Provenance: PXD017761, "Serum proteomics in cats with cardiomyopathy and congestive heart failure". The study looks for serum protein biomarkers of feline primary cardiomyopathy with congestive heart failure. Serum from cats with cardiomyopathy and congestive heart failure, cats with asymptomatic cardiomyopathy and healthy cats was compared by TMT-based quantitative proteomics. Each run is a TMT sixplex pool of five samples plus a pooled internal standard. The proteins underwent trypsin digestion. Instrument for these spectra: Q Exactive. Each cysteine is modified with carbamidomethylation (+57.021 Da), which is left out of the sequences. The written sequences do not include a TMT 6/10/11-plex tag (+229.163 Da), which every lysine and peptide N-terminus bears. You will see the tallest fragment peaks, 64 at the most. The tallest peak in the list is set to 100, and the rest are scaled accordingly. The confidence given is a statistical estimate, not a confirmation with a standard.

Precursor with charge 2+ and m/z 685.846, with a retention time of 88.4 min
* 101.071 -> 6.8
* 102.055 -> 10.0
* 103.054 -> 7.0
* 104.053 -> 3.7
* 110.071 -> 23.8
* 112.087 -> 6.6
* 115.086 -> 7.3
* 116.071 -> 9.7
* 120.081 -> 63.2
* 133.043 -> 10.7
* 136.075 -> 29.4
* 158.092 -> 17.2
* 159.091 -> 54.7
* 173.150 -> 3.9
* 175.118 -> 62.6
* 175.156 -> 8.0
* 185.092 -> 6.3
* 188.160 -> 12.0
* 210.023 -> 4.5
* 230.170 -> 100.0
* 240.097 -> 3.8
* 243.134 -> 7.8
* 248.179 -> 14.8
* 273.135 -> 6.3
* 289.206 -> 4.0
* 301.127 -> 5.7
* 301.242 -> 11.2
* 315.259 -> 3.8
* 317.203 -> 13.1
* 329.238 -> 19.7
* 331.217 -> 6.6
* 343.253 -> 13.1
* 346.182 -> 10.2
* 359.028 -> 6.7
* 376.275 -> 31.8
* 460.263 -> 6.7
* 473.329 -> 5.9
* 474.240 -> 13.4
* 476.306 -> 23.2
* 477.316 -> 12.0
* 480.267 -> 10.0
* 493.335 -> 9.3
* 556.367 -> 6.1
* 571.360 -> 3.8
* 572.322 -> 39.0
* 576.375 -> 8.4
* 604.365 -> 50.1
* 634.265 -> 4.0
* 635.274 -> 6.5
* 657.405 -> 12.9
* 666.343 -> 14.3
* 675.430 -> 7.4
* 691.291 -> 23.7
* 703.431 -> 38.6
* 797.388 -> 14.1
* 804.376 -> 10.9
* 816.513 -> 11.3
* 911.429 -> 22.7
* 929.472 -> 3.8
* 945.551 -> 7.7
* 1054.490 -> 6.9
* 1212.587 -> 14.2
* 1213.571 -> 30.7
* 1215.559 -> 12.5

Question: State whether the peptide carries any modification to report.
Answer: No, there is none to report.

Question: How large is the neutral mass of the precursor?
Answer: 1369.677 Da, calculated as (m/z − 1.00728) × 2.

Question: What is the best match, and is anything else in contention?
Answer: SYWMNWVR 99%

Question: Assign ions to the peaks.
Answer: imm. M = 104.053, imm. R-17 = 112.087, imm. Y = 136.075, y1-17 = 158.092, imm. W = 159.091, y1 = 175.118, cleaved tag = 230.170, a1 = 289.206, b1 = 317.203, y3 = 460.263, b2 = 480.267, b3 = 666.343, b4 = 797.388, b5 = 911.429, y7 = 1054.490
Looks chimeric with: VFQVLETSDLGCGAGGGR (3+, m/z 684.68): y4 = 346.182, y6 = 474.240, b2 = 476.306, b3 = 604.365, y8 = 691.291, b4 = 703.431, y9 = 804.376, b5 = 816.513